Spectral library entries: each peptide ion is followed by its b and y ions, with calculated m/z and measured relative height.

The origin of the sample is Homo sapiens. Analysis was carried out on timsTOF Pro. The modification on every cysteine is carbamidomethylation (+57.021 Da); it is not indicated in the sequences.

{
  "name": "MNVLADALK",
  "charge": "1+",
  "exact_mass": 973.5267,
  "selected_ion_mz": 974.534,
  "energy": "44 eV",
  "peak_list": [[246.091, 46, "b2"], [331.234, 60, "y3"], [345.159, 41, "b3"], [446.261, 44, "y4"], [458.243, 55, "b4"], [517.298, 66, "y5"], [529.280, 10, "b5"], [630.382, 41, "y6"], [644.307, 100, "b6"], [715.344, 95, "b7"], [729.451, 10, "y7"], [828.428, 25, "b8"], [843.493, 25, "y8"]]
}

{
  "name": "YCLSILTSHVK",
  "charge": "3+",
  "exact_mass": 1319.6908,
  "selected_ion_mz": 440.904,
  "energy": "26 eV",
  "peak_list": [[324.101, 100, "b2"], [383.240, 28, "y3"], [470.272, 32, "y4"], [524.217, 16, "b4"], [571.320, 81, "y5"], [684.404, 62, "y6"], [884.520, 62, "y8"], [997.604, 63, "y9"]]
}

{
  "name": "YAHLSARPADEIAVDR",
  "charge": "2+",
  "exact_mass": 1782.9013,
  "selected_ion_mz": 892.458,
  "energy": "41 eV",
  "peak_list": [[372.167, 27, "b3"], [460.251, 22, "y4"], [485.251, 75, "b4"], [573.336, 45, "y5"], [643.320, 49, "b6"], [702.378, 88, "y6"], [799.421, 11, "b7"], [817.405, 42, "y7"], [985.495, 11, "y9"], [1082.538, 100, "b10"], [1395.702, 43, "b13"]]
}

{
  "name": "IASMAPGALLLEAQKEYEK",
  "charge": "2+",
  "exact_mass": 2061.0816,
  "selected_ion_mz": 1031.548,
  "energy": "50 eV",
  "peak_list": [[272.160, 100, "b3"], [276.155, 19, "y2"], [403.201, 56, "b4"], [439.219, 67, "y3"], [474.238, 56, "b5"], [568.261, 18, "y4"], [628.312, 44, "b7"], [696.356, 25, "y5"], [699.349, 25, "b8"], [812.433, 34, "b9"], [824.415, 36, "y6"], [895.452, 31, "y7"], [925.518, 40, "b10"], [1024.495, 17, "y8"], [1038.602, 9, "b11"], [1137.579, 55, "y9"], [1167.644, 11, "b12"], [1250.663, 46, "y10"], [1363.747, 9, "y11"], [1366.740, 27, "b14"], [1588.858, 17, "y14"]]
}

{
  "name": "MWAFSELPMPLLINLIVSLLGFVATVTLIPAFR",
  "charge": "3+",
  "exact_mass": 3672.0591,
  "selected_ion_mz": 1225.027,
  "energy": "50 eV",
  "peak_list": [[318.127, 18, "b2"], [389.164, 28, "b3"], [490.277, 100, "y4"], [509.308, 28, "y9++"], [536.233, 17, "b4"], [603.361, 56, "y5"], [716.445, 40, "y6"], [752.307, 7, "b6"], [817.493, 30, "y7"], [865.391, 56, "b7"], [916.561, 39, "y8"], [962.444, 25, "b8"], [1017.609, 20, "y9"], [1088.646, 29, "y10"], [1185.730, 29, "y22++"], [1187.715, 17, "y11"], [1303.621, 11, "b11"], [1334.783, 16, "y12"], [1391.805, 33, "y13"]]
}

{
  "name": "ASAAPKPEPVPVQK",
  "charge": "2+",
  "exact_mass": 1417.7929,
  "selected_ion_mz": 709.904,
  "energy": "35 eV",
  "peak_list": [[230.114, 31, "b3"], [275.171, 66, "y2"], [301.151, 39, "b4"], [398.203, 8, "b5"], [471.293, 100, "y4"], [526.298, 9, "b6"], [570.361, 22, "y5"], [623.351, 29, "b7"], [667.414, 57, "y6"], [752.394, 25, "b8"], [796.456, 17, "y7"], [893.509, 46, "y8"], [948.515, 78, "b10"], [1021.604, 4, "y9"], [1045.568, 20, "b11"], [1118.657, 39, "y10"], [1144.636, 15, "b12"], [1189.694, 4, "y11"], [1272.695, 17, "b13"]]
}

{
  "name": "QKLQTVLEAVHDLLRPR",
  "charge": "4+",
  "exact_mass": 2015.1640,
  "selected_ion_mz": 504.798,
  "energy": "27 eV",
  "peak_list": [[272.172, 56, "y2"], [385.238, 47, "y6++"], [453.767, 100, "y7++"], [503.301, 57, "y8++"], [538.820, 63, "y9++"], [603.341, 64, "y10++"], [654.441, 9, "y5"], [659.883, 61, "y11++"], [769.468, 9, "y6"]]
}

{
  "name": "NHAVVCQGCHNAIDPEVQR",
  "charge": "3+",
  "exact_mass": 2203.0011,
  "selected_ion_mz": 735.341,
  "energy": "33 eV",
  "peak_list": [[252.109, 60, "b2"], [303.178, 25, "y2"], [323.146, 36, "b3"], [341.160, 24, "b6++"], [402.246, 31, "y3"], [405.190, 38, "b7++"], [422.215, 53, "b4"], [433.701, 23, "b8++"], [521.270, 33, "y9++"], [521.283, 26, "b5"], [531.289, 6, "y4"], [582.245, 30, "b10++"], [589.799, 24, "y10++"], [628.341, 90, "y5"], [639.267, 17, "b11++"], [669.815, 31, "y11++"], [674.785, 26, "b12++"], [681.314, 31, "b6"], [698.325, 35, "y12++"], [731.327, 33, "b13++"], [743.368, 32, "y6"], [762.355, 39, "y13++"], [788.841, 24, "b14++"], [809.372, 21, "b7"], [842.370, 28, "y14++"], [856.452, 46, "y7"], [866.394, 13, "b8"], [891.904, 46, "y15++"], [927.489, 30, "y8"], [941.438, 31, "y16++"], [976.957, 83, "y17++"], [1041.532, 100, "y9"], [1178.591, 6, "y10"], [1338.622, 7, "y11"]]
}

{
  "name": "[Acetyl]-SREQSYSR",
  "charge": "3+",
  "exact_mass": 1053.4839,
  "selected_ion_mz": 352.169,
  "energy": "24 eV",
  "peak_list": [[262.151, 88, "y2"], [286.151, 90, "b2"], [397.177, 59, "b6++"], [425.214, 100, "y3"], [463.228, 64, "y7++"], [512.246, 22, "y4"], [543.252, 12, "b4"], [880.380, 62, "b7"]]
}

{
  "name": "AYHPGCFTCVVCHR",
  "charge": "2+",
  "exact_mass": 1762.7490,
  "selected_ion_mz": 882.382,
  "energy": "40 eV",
  "peak_list": [[312.178, 20, "y2"], [372.167, 100, "b3"], [469.219, 39, "b4"], [472.209, 46, "y3"], [526.241, 42, "b5"], [571.277, 7, "y4"], [670.345, 24, "y5"], [686.271, 17, "b6"], [830.376, 26, "y6"], [833.340, 27, "b7"], [931.424, 23, "y7"], [1078.492, 30, "y8"], [1295.544, 14, "y10"], [1392.597, 36, "y11"]]
}